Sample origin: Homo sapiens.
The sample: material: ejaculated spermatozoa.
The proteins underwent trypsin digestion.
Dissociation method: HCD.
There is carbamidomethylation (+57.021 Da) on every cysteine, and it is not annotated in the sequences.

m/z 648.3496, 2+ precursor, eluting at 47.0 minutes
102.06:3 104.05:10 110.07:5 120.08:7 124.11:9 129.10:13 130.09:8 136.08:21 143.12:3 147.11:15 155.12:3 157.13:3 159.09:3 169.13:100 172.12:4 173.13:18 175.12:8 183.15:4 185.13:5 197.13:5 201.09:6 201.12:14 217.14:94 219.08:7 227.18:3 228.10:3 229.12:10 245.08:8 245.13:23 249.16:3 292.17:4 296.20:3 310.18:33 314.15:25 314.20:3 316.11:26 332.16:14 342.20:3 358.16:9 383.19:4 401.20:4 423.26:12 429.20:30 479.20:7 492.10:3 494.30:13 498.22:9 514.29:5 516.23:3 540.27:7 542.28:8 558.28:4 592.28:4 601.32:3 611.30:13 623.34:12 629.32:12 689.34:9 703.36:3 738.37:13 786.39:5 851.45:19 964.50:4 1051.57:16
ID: IMSILDEAIYK, almost certain
Mods: none; Calculated mass: 1294.6843 Da; Mass error: +0.3 ppm; Matched intensity: 64%; Bond coverage: 9 of 10; Protein's organism: Homo sapiens; Neutral mass: 1294.685 Da; Residues whose order the peaks leave open: I1-M2
Peak annotations: y1 = 147.11, y2 = 310.18, y3 = 423.26, y4 = 494.30, y5 = 623.34, y6 = 738.37, y7 = 851.45, y9 = 1051.57, b2 = 245.13, b3 = 332.16, y1-H2O = 129.10, y1-NH3 = 130.09, y2-H2O = 292.17, b3-H2O = 314.15, a2 = 217.14, internal-AI-CO = 157.13, internal-SI-CO = 173.13, internal-AI = 185.13, internal-EA = 201.09, internal-SI = 201.12, internal-MS = 219.08, internal-IL = 227.18, internal-LD = 229.12, internal-DE = 245.08, internal-DEA = 316.11, internal-ILD = 342.20, internal-LDE = 358.16, internal-LDEA = 429.20, imm E = 102.06, imm M = 104.05, imm Y = 136.08